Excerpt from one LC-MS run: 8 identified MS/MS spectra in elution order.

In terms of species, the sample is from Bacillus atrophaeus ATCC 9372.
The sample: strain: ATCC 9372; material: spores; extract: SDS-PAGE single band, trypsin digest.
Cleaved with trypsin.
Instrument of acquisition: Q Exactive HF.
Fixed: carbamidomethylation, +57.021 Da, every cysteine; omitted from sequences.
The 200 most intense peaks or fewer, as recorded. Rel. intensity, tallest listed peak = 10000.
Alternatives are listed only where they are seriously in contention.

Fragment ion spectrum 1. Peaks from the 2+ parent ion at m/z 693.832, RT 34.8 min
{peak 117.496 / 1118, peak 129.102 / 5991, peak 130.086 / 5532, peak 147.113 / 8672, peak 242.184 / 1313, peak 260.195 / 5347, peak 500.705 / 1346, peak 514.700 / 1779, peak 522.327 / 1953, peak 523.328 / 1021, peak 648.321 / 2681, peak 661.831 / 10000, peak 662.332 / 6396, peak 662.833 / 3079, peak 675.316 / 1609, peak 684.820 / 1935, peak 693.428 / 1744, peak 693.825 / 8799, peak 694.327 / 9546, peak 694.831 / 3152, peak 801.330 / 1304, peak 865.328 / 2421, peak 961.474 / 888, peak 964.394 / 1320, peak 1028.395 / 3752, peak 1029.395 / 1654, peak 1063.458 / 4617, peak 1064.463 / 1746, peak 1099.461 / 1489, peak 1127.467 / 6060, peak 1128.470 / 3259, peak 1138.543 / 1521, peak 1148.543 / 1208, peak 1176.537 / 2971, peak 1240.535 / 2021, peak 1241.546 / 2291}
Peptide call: M[Oxidation]TTEDRDYVIK
Confidence: highly likely, 90%
Theoretical neutral mass: 1385.6497 Da
Protein's organism: Bacillus atrophaeus
Peaks accounted for: p-64^2+ 661.831, p^2+ 13C 694.327, p^2+ 693.825, y1 147.113, p-64^2+ 13C 662.332, b9 1127.467, y1-18 129.102, y1-17 130.086, y2 260.195, b9-64 1063.458, b8 1028.395, b9 13C 1128.470, p^2+ 13C2 694.831, p-64^2+ 13C2 662.833, b7 865.328, b10 13C 1241.546, b10 1240.535, y4 522.327, p-18^2+ 684.820, b8^2+ 514.700, b9-64 13C 1064.463, b8 13C 1029.395, a9 1099.461, b8-64 964.394, y2-18 242.184, b7-64 801.330, y4 13C 523.328

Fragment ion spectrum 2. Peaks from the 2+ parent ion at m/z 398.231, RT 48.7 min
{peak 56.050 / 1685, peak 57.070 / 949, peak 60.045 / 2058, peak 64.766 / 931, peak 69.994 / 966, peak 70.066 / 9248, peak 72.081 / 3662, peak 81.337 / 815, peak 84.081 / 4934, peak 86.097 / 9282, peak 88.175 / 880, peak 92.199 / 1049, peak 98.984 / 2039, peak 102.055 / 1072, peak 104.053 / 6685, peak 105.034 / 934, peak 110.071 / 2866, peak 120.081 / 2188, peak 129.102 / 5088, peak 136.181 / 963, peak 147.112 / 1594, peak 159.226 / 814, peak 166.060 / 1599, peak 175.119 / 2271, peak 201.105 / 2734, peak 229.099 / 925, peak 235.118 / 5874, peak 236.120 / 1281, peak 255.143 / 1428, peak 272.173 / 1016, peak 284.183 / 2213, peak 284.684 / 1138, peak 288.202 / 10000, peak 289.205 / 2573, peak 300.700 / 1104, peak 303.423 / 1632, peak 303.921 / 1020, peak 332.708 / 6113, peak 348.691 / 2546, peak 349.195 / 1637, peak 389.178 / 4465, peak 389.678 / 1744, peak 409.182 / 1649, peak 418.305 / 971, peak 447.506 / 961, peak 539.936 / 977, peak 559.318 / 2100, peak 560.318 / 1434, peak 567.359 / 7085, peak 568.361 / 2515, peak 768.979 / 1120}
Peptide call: MPPVVPR
Confidence: highly likely, 95%
Theoretical neutral mass: 794.4473 Da
Protein's organism: Bacillus atrophaeus
Peaks accounted for: imm. P 70.066, y5 567.359, imm. M 104.053, y6^2+ 332.708, imm. V 72.081, a2 201.105, y5 13C 568.361, y1 175.119, y5^2+ 284.183, y2-17 255.143, y5^2+ 13C 284.684, y2 272.173, b2 229.099

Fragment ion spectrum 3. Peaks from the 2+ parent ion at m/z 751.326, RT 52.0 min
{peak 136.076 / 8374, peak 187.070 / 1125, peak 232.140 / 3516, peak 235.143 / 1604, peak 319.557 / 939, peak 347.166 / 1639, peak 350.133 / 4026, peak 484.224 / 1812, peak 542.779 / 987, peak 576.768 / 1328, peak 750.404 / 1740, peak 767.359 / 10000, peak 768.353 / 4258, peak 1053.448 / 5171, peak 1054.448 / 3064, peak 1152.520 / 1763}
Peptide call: GEYVGNDPWHDGR
Confidence: almost certain, 99%
Theoretical neutral mass: 1500.6382 Da
Protein's organism: Bacillus atrophaeus
Peaks accounted for: y6 767.359, imm. Y 136.076, y9 1053.448, b3 350.133, y2 232.140, y9 13C 1054.448, y4 484.224, y10 1152.520, y3 347.166, y10^2+ 576.768, b2 187.070

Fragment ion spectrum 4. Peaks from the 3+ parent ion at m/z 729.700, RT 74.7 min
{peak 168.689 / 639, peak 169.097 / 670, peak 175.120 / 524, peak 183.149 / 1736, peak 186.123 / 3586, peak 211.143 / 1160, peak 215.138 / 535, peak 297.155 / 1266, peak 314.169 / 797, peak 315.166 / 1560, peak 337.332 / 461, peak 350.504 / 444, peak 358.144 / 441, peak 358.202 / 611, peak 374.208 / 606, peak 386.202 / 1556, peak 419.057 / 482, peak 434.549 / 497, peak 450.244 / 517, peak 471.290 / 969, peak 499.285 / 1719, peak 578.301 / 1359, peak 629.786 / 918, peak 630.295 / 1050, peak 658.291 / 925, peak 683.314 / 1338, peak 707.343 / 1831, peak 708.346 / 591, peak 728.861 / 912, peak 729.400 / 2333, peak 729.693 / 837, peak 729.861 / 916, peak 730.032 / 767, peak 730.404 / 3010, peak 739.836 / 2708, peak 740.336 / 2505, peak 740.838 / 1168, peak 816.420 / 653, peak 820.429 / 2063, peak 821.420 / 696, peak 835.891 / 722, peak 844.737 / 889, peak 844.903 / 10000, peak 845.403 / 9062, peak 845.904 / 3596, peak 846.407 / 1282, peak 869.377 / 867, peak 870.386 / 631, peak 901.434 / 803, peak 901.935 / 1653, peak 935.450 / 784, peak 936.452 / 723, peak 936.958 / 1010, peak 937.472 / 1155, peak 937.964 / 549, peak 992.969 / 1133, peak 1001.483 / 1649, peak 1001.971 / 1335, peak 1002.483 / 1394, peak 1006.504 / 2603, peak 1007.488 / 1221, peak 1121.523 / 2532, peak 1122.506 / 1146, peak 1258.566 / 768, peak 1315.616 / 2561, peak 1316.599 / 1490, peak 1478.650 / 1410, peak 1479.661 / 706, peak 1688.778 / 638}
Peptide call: GKEALPIYGHDADIEQFQR
Confidence: almost certain, 99%
Theoretical neutral mass: 2186.0756 Da
Protein's organism: Bacillus atrophaeus
Peaks accounted for: y14^2+ 844.903, y14^2+ 13C 845.403, y14^2+ 13C2 845.904, b2 186.123, y12^2+ 739.836, y8 1006.504, y11 1315.616, y9 1121.523, y12^2+ 13C 740.336, y6 820.429, y5 707.343, int LP-28 183.149, b5 499.285, y15^2+ 13C 901.935, y17^2+ 1001.483, b3 315.166, b4 386.202, y12 1478.650, y4 578.301, int PIYGHD 683.314, y14^2+ 13C3 846.407, b3-18 297.155, y12^2+ 13C2 740.838, int LP 211.143, y17-17^2+ 992.969, y16^2+ 936.958, a5 471.290, y11^2+ 658.291, y10^2+ 629.786, p^3+ 729.693, y15^2+ 901.434, int EAL 314.169, y7 935.450, y10 1258.566, p^3+ 13C 730.032, y7 13C 936.452, y14-18^2+ 835.891, y12 13C 1479.661, b2-17 169.097, y14 1688.778, int PIY 374.208, y5 13C 708.346, y1 175.120, y3 450.244

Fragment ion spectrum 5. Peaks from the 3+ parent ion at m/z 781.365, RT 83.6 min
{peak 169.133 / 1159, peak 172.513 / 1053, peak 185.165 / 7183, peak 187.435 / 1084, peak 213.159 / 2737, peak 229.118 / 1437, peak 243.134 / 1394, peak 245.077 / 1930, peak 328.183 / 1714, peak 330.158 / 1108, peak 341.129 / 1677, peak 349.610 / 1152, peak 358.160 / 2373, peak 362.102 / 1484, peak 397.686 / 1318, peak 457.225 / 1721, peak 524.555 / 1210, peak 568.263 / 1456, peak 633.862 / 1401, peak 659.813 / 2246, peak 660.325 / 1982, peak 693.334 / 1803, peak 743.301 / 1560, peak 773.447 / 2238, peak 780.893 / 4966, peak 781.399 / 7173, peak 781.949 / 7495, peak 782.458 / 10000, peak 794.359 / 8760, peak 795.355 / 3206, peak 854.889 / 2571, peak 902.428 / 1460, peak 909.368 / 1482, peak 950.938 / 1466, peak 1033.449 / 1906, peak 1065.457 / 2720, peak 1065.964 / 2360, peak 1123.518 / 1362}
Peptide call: VIDEIEAAM[Oxidation]KGM[Oxidation]LDPEYEEK
Confidence: highly likely, 90%
Theoretical neutral mass: 2341.0705 Da
Protein's organism: Bacillus atrophaeus
Peaks accounted for: y6 794.359, a2 185.165, b2 213.159, y18^2+ 1065.457, int IDE 358.160, y18^2+ 13C 1065.964, int DE 245.077, b4 457.225, b3 328.183, y7 909.368, y4 568.263, int ID 229.118, int EI 243.134, y6^2+ 397.686

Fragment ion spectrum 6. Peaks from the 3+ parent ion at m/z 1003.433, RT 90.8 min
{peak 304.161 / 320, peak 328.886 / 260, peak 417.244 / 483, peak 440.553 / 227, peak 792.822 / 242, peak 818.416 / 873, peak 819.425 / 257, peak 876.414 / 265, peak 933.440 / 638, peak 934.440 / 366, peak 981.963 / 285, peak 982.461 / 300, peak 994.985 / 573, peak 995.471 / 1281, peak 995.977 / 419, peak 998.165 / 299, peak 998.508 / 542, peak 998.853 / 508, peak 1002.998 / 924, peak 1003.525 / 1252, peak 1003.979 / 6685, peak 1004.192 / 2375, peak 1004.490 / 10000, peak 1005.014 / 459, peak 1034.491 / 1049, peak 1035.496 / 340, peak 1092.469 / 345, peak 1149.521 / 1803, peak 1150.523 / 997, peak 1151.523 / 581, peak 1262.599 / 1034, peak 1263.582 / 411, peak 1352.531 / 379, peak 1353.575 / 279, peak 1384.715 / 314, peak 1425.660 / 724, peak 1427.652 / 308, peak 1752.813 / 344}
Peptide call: SPDHIQQGNDMECAYLDTDGNMVIER
Confidence: highly likely, 90%
Theoretical neutral mass: 3007.2746 Da
Protein's organism: Bacillus atrophaeus
Peaks accounted for: y10 1149.521, y9 1034.491, y11 1262.599, y10 13C 1150.523, y7 818.416, y12 1425.660, y8 933.440, y10 13C2 1151.523, y3 417.244, y8 13C 934.440, b10 1092.469, y9 13C 1035.496, y2 304.161, y7 13C 819.425

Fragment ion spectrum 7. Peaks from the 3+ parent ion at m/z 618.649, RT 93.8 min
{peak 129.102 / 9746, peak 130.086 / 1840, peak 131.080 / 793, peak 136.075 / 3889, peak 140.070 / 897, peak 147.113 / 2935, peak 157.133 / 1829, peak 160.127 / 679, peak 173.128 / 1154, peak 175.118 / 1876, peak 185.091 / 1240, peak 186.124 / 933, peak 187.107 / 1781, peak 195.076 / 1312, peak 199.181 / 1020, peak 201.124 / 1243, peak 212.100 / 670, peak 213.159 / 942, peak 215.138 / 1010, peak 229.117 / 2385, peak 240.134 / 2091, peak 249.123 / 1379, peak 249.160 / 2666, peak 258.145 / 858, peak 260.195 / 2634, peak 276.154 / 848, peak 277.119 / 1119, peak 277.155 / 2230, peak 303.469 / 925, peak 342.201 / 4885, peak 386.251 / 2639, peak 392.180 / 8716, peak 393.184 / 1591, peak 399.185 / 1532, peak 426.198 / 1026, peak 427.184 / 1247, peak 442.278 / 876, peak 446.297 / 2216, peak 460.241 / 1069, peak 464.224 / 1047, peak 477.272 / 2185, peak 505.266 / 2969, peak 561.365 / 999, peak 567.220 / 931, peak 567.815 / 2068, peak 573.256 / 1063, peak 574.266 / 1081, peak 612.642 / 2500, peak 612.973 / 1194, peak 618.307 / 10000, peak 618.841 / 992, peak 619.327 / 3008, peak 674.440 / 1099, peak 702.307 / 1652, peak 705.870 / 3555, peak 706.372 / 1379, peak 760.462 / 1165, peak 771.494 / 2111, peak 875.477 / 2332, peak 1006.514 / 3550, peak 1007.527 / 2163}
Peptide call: QTDVFEKMDSNISVLK
Confidence: almost certain, 99%
Theoretical neutral mass: 1852.9241 Da
Protein's organism: Bacillus atrophaeus
Peaks accounted for: y1-18 129.102, y12^2+ 705.870, y9 1006.514, y1 147.113, y2 260.195, p-18^3+ 612.642, y8 875.477, y4 446.297, y10^2+ 567.815, y1-17 130.086, b6-18 702.307, y12^2+ 13C 706.372, b4-17 427.184, p-18^3+ 13C 612.973, y7 760.462, b5-18 573.256, b4-18 426.198, y4-17^2+ 215.138, b2-18 212.100

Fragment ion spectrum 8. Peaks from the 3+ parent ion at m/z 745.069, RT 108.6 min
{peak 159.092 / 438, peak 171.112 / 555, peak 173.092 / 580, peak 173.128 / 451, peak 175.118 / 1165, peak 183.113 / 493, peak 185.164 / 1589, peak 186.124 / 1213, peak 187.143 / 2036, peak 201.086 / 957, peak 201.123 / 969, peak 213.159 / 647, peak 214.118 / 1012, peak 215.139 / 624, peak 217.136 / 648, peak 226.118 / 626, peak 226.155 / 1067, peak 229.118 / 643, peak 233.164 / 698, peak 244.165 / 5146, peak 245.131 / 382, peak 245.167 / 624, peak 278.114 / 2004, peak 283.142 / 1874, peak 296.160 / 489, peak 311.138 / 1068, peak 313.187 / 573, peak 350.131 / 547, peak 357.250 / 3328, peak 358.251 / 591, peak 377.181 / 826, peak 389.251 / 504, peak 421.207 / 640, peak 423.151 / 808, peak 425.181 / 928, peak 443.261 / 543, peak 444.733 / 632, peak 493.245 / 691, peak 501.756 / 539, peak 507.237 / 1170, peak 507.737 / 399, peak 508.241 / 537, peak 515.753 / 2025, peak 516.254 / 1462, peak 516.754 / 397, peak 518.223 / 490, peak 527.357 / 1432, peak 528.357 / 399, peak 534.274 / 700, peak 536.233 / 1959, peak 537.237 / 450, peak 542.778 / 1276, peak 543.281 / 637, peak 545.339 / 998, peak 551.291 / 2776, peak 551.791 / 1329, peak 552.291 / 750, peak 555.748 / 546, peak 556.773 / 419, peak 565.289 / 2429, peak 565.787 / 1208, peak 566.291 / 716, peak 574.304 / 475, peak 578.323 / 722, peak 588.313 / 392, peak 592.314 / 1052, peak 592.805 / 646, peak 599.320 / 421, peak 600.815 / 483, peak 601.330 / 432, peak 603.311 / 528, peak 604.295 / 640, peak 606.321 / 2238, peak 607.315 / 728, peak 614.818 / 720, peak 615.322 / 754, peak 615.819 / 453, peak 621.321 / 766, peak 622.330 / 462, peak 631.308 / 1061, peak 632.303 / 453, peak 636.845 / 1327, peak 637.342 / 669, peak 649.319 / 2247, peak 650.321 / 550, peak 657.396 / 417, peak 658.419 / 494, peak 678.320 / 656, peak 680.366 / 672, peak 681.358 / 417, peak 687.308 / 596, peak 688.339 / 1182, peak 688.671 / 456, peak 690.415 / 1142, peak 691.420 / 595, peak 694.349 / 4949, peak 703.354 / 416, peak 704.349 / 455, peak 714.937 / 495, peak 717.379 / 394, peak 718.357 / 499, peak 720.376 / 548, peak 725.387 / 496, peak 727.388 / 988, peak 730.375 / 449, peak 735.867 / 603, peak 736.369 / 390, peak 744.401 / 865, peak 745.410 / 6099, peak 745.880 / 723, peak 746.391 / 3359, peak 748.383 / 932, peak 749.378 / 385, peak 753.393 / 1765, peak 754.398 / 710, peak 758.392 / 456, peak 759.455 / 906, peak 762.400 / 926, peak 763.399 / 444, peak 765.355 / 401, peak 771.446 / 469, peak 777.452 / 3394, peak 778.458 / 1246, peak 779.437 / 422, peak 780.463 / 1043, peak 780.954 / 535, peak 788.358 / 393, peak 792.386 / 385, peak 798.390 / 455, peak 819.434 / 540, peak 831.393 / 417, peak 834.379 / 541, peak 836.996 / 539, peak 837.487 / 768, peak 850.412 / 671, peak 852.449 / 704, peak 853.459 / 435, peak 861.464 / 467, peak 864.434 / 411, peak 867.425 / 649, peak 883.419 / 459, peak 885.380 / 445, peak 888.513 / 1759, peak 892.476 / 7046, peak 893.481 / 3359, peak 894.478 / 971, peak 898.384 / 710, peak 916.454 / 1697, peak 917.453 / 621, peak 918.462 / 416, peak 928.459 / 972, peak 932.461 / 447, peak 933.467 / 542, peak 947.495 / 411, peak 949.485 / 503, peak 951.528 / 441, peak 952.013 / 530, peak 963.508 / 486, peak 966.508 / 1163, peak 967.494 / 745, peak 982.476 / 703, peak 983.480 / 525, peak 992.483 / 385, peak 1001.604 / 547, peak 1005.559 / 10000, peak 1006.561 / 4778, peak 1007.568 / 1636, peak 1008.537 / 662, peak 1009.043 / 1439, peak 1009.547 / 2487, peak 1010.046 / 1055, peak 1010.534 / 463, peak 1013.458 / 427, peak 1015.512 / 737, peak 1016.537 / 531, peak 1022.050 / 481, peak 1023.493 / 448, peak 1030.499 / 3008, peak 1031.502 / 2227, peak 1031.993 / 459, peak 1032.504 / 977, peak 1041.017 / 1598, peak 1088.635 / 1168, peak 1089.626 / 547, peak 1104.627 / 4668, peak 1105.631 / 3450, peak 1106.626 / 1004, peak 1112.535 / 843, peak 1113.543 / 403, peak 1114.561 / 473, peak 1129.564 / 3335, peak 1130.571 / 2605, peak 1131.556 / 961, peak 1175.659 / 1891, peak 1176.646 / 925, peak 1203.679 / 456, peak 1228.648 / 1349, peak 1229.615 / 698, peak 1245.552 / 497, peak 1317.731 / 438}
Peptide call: KKDAYFYNVVLDSYGILPK
Confidence: almost certain, 99%
Theoretical neutral mass: 2232.1831 Da
Protein's organism: Bacillus atrophaeus
Peaks accounted for: y9 1005.559, y8 892.476, y2 244.165, y9 13C 1006.561, y10 1104.627, y10 13C 1105.631, y7 777.452, y8 13C 893.481, b9 1129.564, y3 357.250, b8 1030.499, b9 13C 1130.571, b9^2+ 565.289, b5 606.321, b8 13C 1031.502, b8^2+ 515.753, int YN 278.114, int YF-28 283.142, b6 753.393, b7 916.454, y9 13C2 1007.568, int VL-28 185.164, b8^2+ 13C 516.254, y5 527.357, y7 13C 778.458, int NV-28 186.124, b9^2+ 13C 565.787, b8-17^2+ 507.237, y6 690.415, int YF 311.138, y2-18 226.155, int NV 214.118, y10 13C2 1106.626, b8 13C2 1032.504, y8 13C2 894.478, int LD-28 201.123, int FYN 425.181, b9-17 1112.535, int YNV 377.181, int DSYG 423.151, b10^2+ 13C 615.322, b10^2+ 614.818, b9^2+ 13C2 566.291, b6 13C 754.398, int VL 213.159, int LD 229.118, int SYGI 421.207, y2 13C 245.167, b7 13C 917.453, y6 13C 691.420, y3 13C 358.251, int NVV 313.187, int GI 171.112, int DAY 350.131, b4 443.261, b10^2+ 13C2 615.819, y12 1317.731, b9-17^2+ 556.773, b7 13C2 918.462, b9-17 13C 1113.543, y5 13C 528.357, b8-17^2+ 13C 507.737, b8^2+ 13C2 516.754, b5-18 588.313